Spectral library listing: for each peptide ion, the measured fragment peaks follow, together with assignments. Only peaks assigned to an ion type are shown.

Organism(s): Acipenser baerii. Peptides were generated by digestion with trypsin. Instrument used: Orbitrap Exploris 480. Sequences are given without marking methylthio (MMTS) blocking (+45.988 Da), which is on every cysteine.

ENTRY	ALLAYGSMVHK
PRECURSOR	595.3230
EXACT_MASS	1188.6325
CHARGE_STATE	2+
peak_mz|Height|Annotation
104.05|2.09|imm. M
110.07|12.86|imm. H
136.08|13.44|imm. Y
147.11|9.12|y1
157.13|85.70|a2
185.13|86.46|b2
199.18|4.96|int LL-CO
207.11|4.42|int AY-CO
227.18|3.79|int LL
235.11|2.40|int AY
258.09|1.67|int GSM-H2O
266.16|17.86|y2-H2O
276.10|1.35|int GSM
284.17|46.91|y2
298.21|43.32|b3
308.12|1.74|int YGS
341.25|3.13|a4
348.19|3.01|int LAY
369.25|9.21|b4
383.24|9.23|y3
601.31|9.85|y5
640.33|5.05|y6-H2O
658.33|54.66|y6
803.39|6.51|y7-H2O
821.40|100.00|y7
874.42|8.22|y8-H2O
892.43|96.02|y8
987.51|4.06|y9-H2O
1005.52|43.67|y9
$$$$
Assignment confidence: firm, 99%